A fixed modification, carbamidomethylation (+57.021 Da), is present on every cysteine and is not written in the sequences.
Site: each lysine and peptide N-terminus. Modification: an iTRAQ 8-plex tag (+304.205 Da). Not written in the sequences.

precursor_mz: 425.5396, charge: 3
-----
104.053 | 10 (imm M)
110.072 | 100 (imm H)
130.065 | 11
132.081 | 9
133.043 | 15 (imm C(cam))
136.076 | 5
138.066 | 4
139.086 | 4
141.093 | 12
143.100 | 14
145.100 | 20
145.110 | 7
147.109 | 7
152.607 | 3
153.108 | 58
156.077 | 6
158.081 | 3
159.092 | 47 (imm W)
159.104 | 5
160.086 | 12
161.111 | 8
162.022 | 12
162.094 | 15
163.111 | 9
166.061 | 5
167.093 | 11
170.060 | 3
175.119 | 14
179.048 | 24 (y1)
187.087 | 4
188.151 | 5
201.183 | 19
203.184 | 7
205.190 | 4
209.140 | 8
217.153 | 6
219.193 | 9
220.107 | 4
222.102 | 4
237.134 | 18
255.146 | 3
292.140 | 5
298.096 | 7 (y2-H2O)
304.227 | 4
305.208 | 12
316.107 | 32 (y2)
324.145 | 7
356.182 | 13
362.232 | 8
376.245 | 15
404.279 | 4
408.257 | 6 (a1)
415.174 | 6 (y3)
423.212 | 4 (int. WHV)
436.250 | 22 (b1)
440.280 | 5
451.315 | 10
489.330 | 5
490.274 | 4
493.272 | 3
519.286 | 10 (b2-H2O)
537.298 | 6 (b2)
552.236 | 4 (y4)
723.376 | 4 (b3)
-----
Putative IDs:
#1 MTWHVHC [99%]
Calculated mass: 1273.6003 Da
Precursor mass error: -2.6 ppm
Explained intensity: 40%
Bonds covered: 6 of 6
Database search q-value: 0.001
Protein match: PDZ and LIM domain protein 7 (PDLIM7, Q9NR12)
Position in protein: 358-364
Organism: Homo sapiens
Measured neutral mass: 1273.597 Da
Specificity: one end was not made by the enzyme
Stretches of unproven order: none

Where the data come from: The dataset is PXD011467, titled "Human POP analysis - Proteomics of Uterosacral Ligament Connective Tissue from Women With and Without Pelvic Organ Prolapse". The sample was prepared from Homo sapiens. Experimental condition: material: uterosacral ligament connective tissue. Protease used: trypsin. Instrument = Q Exactive.